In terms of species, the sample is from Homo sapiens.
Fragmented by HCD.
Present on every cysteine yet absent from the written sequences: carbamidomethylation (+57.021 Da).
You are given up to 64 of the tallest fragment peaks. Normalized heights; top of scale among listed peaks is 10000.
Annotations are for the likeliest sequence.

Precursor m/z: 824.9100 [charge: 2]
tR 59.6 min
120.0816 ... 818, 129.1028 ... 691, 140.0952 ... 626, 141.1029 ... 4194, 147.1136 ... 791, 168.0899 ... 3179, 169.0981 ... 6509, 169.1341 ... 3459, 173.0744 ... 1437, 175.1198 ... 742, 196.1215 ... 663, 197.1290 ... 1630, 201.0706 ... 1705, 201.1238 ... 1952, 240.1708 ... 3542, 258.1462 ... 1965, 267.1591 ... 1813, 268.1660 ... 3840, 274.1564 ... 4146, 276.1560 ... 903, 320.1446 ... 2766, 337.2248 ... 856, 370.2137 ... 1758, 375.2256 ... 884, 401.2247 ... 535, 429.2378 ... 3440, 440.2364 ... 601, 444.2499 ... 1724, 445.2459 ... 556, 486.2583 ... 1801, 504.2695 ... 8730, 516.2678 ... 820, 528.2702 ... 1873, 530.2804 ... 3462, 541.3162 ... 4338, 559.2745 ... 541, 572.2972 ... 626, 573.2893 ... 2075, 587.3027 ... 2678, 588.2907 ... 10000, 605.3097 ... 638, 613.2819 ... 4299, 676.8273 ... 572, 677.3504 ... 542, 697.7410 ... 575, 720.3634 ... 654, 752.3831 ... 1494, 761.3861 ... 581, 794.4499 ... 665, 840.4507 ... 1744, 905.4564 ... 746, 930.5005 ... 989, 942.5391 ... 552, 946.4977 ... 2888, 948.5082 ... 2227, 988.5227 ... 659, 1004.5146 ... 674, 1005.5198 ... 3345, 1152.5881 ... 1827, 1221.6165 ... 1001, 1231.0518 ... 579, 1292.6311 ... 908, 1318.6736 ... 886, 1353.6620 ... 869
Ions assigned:
  147.11 y1+
  276.16 y2+
  375.23 y3+
  504.27 y4+
  605.31 y5+
  752.38 y6+
  948.51 y8+
  1005.52 y9+
  1152.59 y10+
  129.10 y1-H2O+
  258.15 y2-H2O+
  486.26 y4-H2O+
  587.30 y5-H2O+
  588.29 y5-NH3+
  930.50 y8-H2O+
  445.25 int(PVFT)
  120.08 F immonium
Best match: [Carbamyl]-PVPCFGPVFTEVEK
Confidence: almost certain
Runners-up: none
PTMs: carbamylation on the N-terminus | Molecular formula: C76H113N17O22S | Error: +5.3 ppm | Intensity explained: 32% | Backbone bonds with an ion: 9 of 13 | Protein's organism: Homo sapiens | Precursor neutral mass: 1647.805 Da | Order not fixed by the main ion series: P1-C4, P7-V8